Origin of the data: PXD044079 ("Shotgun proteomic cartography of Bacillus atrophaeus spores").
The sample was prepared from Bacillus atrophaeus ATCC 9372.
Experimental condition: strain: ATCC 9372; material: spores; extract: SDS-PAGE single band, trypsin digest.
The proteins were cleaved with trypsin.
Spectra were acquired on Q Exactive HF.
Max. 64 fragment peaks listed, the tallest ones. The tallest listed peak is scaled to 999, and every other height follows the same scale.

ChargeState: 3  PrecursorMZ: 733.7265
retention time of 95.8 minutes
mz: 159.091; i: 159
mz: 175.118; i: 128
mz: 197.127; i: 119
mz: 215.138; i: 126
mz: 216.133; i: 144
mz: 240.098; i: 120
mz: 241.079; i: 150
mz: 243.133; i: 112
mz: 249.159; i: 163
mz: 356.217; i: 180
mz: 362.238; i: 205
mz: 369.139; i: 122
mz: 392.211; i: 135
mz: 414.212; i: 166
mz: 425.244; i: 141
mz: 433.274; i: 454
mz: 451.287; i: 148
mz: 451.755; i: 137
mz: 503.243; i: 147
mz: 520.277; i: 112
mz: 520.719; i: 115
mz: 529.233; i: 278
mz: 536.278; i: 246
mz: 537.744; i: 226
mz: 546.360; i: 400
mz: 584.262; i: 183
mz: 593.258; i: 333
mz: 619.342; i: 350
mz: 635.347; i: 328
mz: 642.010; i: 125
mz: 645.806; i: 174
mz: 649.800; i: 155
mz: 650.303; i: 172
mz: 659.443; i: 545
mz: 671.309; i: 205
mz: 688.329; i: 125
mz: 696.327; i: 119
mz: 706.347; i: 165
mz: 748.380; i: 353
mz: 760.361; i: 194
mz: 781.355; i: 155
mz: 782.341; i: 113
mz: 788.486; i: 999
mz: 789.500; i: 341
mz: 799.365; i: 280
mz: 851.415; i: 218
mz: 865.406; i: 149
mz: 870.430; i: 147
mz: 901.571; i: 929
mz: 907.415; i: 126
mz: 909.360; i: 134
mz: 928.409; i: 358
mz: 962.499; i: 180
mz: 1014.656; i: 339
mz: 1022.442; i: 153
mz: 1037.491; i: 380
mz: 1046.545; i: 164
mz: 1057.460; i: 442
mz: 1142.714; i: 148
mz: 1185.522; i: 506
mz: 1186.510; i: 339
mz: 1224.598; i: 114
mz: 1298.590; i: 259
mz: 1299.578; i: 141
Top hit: YLHQEQEEQLIELIASKK
Confidence in the match: 0.99
Modified residues: none; Monoisotopic mass: 2198.1583 Da; Mass error: -0.3 ppm; Explained intensity: 58%; Cleavages seen: 12 of 17; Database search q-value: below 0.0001; Observed mass: 2198.158 Da
Fragment assignments: {"IE-CO internal": 215.138, "SK internal": 216.133, "IE internal": 243.133, "a2": 249.159, "LIE internal": 356.217, "y3": 362.238, "b3": 414.212, "y4": 433.274, "y8 2+": 451.287, "b8-NH3 2+": 520.719, "b8 2+": 529.233, "y5": 546.360, "b9-H2O 2+": 584.262, "b9 2+": 593.258, "b10 2+": 649.800, "b10 2+ isotope": 650.303, "y6": 659.443, "b5": 671.309, "b11 2+": 706.347, "b6-H2O": 781.355, "b6-NH3": 782.341, "y7": 788.486, "b6": 799.365, "y8": 901.571, "b7": 928.409, "y9": 1014.656, "b8": 1057.460, "y10": 1142.714, "b9": 1185.522, "b10": 1298.590}